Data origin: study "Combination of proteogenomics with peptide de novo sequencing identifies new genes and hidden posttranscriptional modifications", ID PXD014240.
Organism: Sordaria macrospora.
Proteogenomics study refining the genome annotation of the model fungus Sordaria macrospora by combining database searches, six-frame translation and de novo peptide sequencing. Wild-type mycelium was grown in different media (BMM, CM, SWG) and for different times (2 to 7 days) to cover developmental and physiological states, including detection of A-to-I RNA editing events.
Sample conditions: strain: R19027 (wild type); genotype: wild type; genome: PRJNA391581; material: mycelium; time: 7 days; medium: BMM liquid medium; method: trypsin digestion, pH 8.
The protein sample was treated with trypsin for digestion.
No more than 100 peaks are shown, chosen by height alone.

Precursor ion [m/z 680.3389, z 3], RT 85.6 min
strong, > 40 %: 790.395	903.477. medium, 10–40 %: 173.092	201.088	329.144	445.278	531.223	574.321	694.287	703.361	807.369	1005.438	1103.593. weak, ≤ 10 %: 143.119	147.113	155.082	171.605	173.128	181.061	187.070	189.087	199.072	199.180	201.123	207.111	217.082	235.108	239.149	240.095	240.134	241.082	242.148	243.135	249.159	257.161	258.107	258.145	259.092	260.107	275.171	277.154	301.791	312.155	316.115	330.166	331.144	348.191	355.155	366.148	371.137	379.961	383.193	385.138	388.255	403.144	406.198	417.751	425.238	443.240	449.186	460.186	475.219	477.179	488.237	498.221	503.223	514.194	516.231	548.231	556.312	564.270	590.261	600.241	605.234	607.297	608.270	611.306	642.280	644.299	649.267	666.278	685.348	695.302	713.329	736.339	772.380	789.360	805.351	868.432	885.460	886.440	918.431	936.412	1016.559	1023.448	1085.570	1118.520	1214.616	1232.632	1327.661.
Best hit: AEQMAYLESLLSEEGLQK
Assignment confidence: firm, 99%
Modifications: none
Explained intensity: 85%
Bonds covered: 16 of 17
From protein: Nicotinamide-nucleotide adenylyltransferase (SMACR_08788, A0A8S8ZFN5)
Protein's organism: Sordaria macrospora
Residues the ladder does not order: A1-E2
Explained peaks: 790.395 y7, 903.477 y8, 694.287 b6, 445.278 y4, 703.361 y6, 574.321 y5, 531.223 b5, 1103.593 y10, 201.088 b2, 329.144 b3, 173.092 a2, 807.369 b7, 1005.438 b9-H2O, 258.145 y2-NH3, 275.171 y2, 312.155 LES-H2O internal, 1016.559 y9, 936.412 b8, 257.161 y2-H2O, 1232.632 y11, 1023.448 b9, 885.460 y8-H2O, 173.128 SL-CO internal, 217.082 ES internal, 366.148 MAY internal, 460.186 b4, 772.380 y7-H2O, 199.072 ES-H2O internal, 685.348 y6-H2O, 147.113 y1, 243.135 LE internal, 556.312 y5-H2O, 201.123 SL internal, 1118.520 b10-H2O, 258.107 EQ internal, 406.198 YLE internal, 331.144 QMA internal, 260.107 QM internal, 388.255 y3, 789.360 b7-H2O, 249.159 YL-CO internal, 1214.616 y11-H2O, 277.154 YL internal, 330.166 LES internal, 403.144 SEEG internal, 242.148 LQ internal, 514.194 b5-NH3, 187.070 EG internal, 348.191 AYL internal, 316.115 EEG internal, 235.108 AY internal, 240.095 EQ-H2O internal, 443.240 y8-H2O 2+, 207.111 AY-CO internal, 259.092 EE internal, 241.082 EE-H2O internal, 189.087 ES-CO internal